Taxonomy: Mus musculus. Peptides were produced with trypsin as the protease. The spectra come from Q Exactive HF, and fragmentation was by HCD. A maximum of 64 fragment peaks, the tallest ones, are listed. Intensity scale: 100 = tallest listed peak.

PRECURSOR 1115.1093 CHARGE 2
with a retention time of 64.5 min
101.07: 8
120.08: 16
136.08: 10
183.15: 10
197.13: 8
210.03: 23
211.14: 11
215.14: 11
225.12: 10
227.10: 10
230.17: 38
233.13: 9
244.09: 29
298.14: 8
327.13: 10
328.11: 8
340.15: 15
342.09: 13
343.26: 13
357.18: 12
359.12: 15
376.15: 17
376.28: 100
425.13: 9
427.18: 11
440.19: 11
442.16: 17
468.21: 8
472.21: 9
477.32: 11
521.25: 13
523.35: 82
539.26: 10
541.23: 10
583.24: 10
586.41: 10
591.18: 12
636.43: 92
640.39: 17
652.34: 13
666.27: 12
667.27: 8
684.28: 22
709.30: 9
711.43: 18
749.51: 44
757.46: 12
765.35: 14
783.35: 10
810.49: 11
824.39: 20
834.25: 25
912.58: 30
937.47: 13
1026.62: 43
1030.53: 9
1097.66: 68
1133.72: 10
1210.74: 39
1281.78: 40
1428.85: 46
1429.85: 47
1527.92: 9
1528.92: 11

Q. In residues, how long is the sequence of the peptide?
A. It has 17 residues.

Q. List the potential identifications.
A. ELDQDTVFALANYILFK(tmt)
Confidence: very high
Alternatives: none found

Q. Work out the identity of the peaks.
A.
* 376.28 = y1
* 523.35 = y2
* 636.43 = y3
* 749.51 = y4
* 912.58 = y5
* 1026.62 = y6
* 1097.66 = y7
* 1210.74 = y8
* 1281.78 = y9
* 1428.85 = y10
* 1527.92 = y11
* 225.12 = b2-H2O
* 340.15 = b3-H2O
* 468.21 = b4-H2O
* 583.24 = b5-H2O
* 684.28 = b6-H2O
* 783.35 = b7-H2O
* 215.14 = a2
* 244.09 = int. DQ
* 357.18 = int. LDQ
* 359.12 = int. DQD
* 472.21 = int. LDQD
* 101.07 = imm(Q)
* 120.08 = imm(F)
* 136.08 = imm(Y)
* 230.17 = whole tag
* 1429.85 = y10+i
* 1528.92 = y11+i

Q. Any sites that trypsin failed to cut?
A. None.

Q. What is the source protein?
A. Alpha-1-antitrypsin 1-2 (Serpina1b, P22599), residues 193 to 209 (not unique: other genes encoding it, 1).